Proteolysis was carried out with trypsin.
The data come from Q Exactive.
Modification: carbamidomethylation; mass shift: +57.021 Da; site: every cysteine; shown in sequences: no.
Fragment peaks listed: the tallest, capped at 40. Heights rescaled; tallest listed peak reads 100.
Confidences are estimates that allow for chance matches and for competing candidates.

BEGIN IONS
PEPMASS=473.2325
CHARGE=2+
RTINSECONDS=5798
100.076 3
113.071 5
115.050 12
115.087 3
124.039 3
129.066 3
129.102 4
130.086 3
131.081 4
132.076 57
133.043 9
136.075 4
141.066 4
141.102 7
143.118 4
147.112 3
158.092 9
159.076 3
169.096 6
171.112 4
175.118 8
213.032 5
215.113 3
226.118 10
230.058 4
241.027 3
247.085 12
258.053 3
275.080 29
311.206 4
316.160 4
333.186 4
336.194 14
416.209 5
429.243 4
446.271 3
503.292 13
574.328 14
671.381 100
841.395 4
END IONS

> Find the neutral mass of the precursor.
That works out to 944.450 Da: (m/z − 1.00728) × 2.

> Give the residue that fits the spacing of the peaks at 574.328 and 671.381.
That is a gap of 97.053, so it matches proline (P) (residue mass 97.053).

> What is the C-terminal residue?
The residue is arginine (R).

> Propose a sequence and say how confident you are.
  NCPAGLTGR: 99%

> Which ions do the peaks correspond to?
{"129.066": "int. AG", "131.081": "int. TG-28", "133.043": "imm C(cam)", "141.066": "int. TG-18", "141.102": "int. PA-28", "143.118": "int. GL-28", "158.092": "y_1-17", "159.076": "int. TG", "169.096": "int. PA", "171.112": "int. GL", "175.118": "y_1", "215.113": "y_2-17", "226.118": "int. PAG", "247.085": "a_2", "258.053": "b_2-17", "275.080": "b_2", "316.160": "y_3-17", "333.186": "y_3", "336.194": "y_7(2+)", "416.209": "y_8(2+)", "429.243": "y_4-17", "446.271": "y_4", "503.292": "y_5", "574.328": "y_6", "671.381": "y_7"}

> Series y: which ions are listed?
y1, y3, y4, y5, y6, y7 and y8.

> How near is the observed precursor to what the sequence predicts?
The calculated value is m/z 473.2322, and the resulting error is +0.7 ppm.

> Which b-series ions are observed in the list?
b2.

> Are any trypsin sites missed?
Zero missed sites.